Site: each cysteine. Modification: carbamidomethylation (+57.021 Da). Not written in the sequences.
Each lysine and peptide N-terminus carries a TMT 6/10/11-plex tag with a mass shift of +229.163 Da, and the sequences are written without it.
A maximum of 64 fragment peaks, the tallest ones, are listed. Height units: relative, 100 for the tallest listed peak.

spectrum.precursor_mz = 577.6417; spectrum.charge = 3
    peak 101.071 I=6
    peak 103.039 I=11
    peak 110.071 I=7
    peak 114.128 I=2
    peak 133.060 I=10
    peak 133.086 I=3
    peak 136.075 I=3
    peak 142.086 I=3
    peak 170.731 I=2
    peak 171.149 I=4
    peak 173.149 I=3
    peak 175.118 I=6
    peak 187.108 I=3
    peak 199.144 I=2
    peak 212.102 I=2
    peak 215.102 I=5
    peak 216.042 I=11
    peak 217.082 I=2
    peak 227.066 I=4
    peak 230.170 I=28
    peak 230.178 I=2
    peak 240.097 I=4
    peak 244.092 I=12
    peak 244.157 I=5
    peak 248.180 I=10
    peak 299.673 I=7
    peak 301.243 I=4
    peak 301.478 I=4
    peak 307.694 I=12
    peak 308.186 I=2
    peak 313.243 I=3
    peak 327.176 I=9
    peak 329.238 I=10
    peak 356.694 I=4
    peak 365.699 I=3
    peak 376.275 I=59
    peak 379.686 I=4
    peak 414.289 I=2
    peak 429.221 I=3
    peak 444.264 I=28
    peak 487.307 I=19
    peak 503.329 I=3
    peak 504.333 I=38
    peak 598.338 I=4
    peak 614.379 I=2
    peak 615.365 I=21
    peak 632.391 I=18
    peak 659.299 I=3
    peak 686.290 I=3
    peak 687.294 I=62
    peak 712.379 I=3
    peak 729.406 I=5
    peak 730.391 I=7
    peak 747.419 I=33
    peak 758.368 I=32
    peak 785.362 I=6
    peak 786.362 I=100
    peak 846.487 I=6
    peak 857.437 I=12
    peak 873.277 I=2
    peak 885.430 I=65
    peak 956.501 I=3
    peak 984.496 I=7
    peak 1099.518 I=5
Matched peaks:
ion	m/z
y1 +K	376.275
y2 +Q	504.333
y3 +Q	632.391
y4 +D	747.419
y5 +V	846.487
b1 +V	329.238
b2 +D	444.264
b3 +Y[Phospho]	687.294
b4 +V	786.362
b5 +V	885.430
b6 +V	984.496
b7 +D	1099.518
y2-NH3	487.307
y2-NH3^2	244.157
y3-H2O	614.379
y3-NH3	615.365
y3-NH3^2	308.186
y4-H2O	729.406
y4-NH3	730.391
y4-NH3^2	365.699
a1	301.243
a3	659.299
a4	758.368
a5	857.437
a6	956.501
internal VV-CO	171.149
internal VD-CO	187.108
internal VV	199.144
internal VD	215.102
internal DQ	244.092
Q immonium	101.071
Y immonium	136.075
Y(ph) immonium	216.042
tag ion	230.170
Suggested sequence: VDY[Phospho]VVVDQQK
ID confidence: 0.99
PTMs: phosphorylation on Y3
Calculated mass: 1729.9057 Da
Precursor mass error: -1.4 ppm
Cleavages seen: 9 of 9
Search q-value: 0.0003
From protein: GRB2-associated-binding protein 1 (GAB1, Q13480)
Species: Homo sapiens
Precursor neutral mass: 1729.903 Da
Stretches of unproven order: none

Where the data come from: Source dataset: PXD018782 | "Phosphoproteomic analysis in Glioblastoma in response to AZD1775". Source species: Homo sapiens. Conditions of this sample: strain: patient-derived xenograft line GBM12; material: glioblastoma xenograft tumour tissue; health: glioblastoma; method: TMT10plex labelling. Peptides were generated by digestion with trypsin. Spectra were acquired by HCD fragmentation.